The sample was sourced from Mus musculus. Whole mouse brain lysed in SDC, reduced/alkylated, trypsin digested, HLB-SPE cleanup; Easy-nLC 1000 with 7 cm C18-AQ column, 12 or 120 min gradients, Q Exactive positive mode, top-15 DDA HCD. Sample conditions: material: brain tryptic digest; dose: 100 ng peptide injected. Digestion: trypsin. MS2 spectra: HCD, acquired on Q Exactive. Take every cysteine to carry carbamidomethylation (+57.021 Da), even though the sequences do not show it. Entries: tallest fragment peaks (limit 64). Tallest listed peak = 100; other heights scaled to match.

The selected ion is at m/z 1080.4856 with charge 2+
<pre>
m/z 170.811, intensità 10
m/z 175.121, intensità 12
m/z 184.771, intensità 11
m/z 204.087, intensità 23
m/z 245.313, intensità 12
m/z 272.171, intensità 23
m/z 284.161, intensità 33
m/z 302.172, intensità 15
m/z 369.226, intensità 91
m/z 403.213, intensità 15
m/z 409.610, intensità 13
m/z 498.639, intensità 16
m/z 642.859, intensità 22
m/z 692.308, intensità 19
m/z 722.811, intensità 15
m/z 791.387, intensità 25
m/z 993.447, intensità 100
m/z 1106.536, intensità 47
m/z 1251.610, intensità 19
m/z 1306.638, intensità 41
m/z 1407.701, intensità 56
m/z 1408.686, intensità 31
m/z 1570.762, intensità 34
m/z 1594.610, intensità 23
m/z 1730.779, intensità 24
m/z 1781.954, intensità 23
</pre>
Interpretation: DGEGACYTSLISDVCYPPR, 99%
Modified residues: only the fixed ones; Elemental formula: C91H138N24O33S2; Calculated monoisotopic mass: 2158.9300 Da; Mass error: +12.4 ppm; Share of listed intensity explained: 69%; Protein match: Reticulon-1 (Rtn1, Q8K0T0); Species: Mus musculus
Fragment assignments: {"175.121": "y1", "272.171": "y2", "369.226": "y3", "692.308": "y5", "791.387": "y6", "993.447": "y8", "1106.536": "y9", "1306.638": "y11", "1407.701": "y12", "1570.762": "y13", "1730.779": "y14", "284.161": "int. TSL-H2O", "302.172": "int. TSL"}